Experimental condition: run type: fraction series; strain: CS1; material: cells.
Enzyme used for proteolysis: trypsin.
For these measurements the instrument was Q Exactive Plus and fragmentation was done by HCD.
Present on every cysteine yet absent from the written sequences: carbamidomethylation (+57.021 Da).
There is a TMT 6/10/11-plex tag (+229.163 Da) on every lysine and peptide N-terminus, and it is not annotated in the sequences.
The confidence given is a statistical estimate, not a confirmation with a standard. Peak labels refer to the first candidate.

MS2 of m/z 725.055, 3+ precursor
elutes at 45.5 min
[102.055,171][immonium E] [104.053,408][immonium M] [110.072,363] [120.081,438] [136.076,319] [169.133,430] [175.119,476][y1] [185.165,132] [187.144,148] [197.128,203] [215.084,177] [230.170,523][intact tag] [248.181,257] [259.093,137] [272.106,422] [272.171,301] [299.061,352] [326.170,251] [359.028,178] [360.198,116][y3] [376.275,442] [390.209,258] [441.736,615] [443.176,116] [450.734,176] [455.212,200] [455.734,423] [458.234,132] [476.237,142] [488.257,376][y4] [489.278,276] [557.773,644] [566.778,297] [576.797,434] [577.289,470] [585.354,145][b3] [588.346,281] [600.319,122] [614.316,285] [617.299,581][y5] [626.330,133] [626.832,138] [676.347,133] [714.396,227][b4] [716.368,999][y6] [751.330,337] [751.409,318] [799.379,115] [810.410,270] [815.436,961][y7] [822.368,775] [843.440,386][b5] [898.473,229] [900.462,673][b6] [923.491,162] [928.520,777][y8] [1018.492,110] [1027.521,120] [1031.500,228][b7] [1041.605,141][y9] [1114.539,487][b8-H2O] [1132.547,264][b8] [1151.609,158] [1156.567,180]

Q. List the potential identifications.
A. QLNEEGMTILVVEQNAR 0.99